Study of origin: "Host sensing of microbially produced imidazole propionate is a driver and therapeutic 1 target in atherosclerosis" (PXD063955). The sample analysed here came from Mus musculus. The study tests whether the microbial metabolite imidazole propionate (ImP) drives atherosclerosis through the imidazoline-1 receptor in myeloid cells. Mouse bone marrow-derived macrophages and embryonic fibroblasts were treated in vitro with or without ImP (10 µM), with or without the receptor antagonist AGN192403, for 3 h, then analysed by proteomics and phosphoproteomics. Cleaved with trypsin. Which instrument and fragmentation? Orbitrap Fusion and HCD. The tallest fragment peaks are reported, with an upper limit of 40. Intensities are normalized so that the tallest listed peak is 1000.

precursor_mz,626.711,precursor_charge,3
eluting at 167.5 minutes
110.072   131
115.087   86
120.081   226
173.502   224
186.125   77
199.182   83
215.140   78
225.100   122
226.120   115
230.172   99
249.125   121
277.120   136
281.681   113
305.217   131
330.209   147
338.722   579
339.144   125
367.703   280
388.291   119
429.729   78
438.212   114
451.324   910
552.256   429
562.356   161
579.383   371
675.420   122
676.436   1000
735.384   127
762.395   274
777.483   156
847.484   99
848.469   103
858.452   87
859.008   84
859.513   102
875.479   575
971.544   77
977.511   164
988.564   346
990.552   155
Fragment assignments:
y1 451.324
y2 579.383
y3 676.436
y3++ 338.722
y4 777.483
b4 438.212
b5 552.256
b7 762.395
b8 875.479
b9 988.564
y2-NH3 562.356
y2-NH3++ 281.681
y3-NH3++ 330.209
b8-NH3 858.452
b8-NH3++ 429.729
b9-NH3 971.544
a2 186.125
a8 847.484
internal-LT 215.140
internal-SH 225.100
internal-PQ 226.120
internal-SHN 339.144
imm(H) 110.072
whole tag 305.217
Proposed peptide: NVSHNPLLLLTPQK[+304.2071]
P(correct): 0.99
Modified residues: a TMTpro tag on K14 | Explained intensity: 74% | Bonds covered: 9 of 13 | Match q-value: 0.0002 | Protein: Cytosolic phospholipase A2 (Pla2g4a, P47713) | Species: Mus musculus | Residues whose order the peaks leave open: N1-H4, P6-L7